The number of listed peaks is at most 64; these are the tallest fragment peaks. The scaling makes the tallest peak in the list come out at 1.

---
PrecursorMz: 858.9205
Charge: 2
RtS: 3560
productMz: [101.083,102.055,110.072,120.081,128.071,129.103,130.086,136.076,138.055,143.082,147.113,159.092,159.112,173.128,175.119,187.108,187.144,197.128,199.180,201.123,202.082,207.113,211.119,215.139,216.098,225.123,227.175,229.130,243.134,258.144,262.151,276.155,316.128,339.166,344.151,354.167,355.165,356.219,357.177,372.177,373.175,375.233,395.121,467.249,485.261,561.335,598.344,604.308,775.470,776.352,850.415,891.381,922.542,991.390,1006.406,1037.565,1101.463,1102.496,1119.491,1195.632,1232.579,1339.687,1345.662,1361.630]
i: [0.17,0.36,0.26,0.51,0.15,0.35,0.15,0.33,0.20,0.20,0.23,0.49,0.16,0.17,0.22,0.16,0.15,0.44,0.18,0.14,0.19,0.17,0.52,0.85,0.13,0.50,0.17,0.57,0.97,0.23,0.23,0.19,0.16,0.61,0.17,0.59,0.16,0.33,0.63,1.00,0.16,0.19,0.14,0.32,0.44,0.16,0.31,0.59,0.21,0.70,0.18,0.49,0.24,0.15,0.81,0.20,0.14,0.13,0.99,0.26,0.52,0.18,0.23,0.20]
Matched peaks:
- 147.113: y1 +K
- 276.155: y2 +E
- 604.308: y5 +GRD
- 776.352: y7 +GD
- 891.381: y8 +D
- 1006.406: y9 +D
- 1119.491: y10 +L
- 1232.579: y11 +L
- 1345.662: y12 +L
- 243.134: b2 +EL
- 372.177: b3 +E
- 485.261: b4 +L
- 598.344: b5 +L
- 129.103: y1-H2O
- 130.086: y1-NH3
- 258.144: y2-H2O
- 373.175: y3-H2O
- 225.123: b2-H2O
- 354.167: b3-H2O
- 467.249: b4-H2O
- 102.055: a1
- 215.139: a2
- 199.180: internal LL-CO
- 227.175: internal LL
- 356.219: internal LEL
Putative peptide: ELELLLDDGDGRDEK
Confidence: 99%
Mods: none; Formula: C71H117N19O30; Monoisotopic mass: 1715.8214 Da; Bond coverage: 10 of 14; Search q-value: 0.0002; From protein: LD23562p (EG:8D8.4, Q8MR29); Protein's organism: Drosophila melanogaster

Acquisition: Species of origin: Drosophila melanogaster. For digestion, trypsin was used. Instrument: Q Exactive (fragmentation by HCD).